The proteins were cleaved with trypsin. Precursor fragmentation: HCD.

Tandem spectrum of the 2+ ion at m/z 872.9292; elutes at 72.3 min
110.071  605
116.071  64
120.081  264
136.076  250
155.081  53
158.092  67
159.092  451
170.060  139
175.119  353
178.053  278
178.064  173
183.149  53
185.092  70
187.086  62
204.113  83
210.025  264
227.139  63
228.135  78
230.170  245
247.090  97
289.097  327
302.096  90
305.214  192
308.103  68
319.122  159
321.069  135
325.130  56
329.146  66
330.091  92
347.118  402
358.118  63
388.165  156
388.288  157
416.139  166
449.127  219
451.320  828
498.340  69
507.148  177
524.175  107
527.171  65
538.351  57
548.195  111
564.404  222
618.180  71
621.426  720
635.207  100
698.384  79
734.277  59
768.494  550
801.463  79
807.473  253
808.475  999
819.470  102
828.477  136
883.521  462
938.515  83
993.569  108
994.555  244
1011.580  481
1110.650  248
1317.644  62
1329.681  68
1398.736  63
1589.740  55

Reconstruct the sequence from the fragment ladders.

The precursor, m/z 872.9292 with charge state 2+, has neutral mass 1743.844 Da.

y series, reading in from the C-terminus, initial value water plus a proton (19.018):
y1 451.320: +432.302 = K(+304.21)
y2 564.404: +113.084 = L/I
y3 621.426: +57.022 = G
y4 768.494: +147.068 = F
y5 883.521: +115.027 = D
y6 1011.580: +128.059 = Q
y7 1110.650: +99.070 = V
y9 1398.736: +288.086 = maybe C(+57.02) + Q; order not shown
Remaining mass between the last y ion and MH+: 346.12 = maybe C(+57.02) + W; order not shown

The b ladder begins at 1.007 (a proton) and is read from the N-terminus:
b2 347.118: +346.111 = maybe C(+57.02) + W; order not shown
b3 507.148: +160.030 = C(+57.02)
b4 635.207: +128.059 = Q
b5 734.277: +99.070 = V

From these steps alone: [346.111]C(cam)QVQDFGLK(tmtpro). I and L are not distinguished.

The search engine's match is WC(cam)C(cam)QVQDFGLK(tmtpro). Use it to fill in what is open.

346.111: WC(cam), 346.110 by calculation
Total: 1743.840 Da calculated, 1743.844 Da from the precursor.

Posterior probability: 0.99
Marked peaks:
mz,ion
451.320,y1
621.426,y3
768.494,y4
1011.580,y6
883.521,y5
159.092,Imm-W
347.118,b2
289.097,C(cam)Q internal
120.081,Imm-F
1110.650,y7
994.555,y6-NH3
564.404,y2
449.127,C(cam)C(cam)Q internal
305.214,intact tag
507.148,b3
319.122,a2
388.165,C(cam)QV internal
321.069,C(cam)C(cam) internal
548.195,C(cam)C(cam)QV internal
993.569,y6-H2O
635.207,b4
228.135,QV internal
618.180,b4-NH3
1398.736,y9
734.277,b5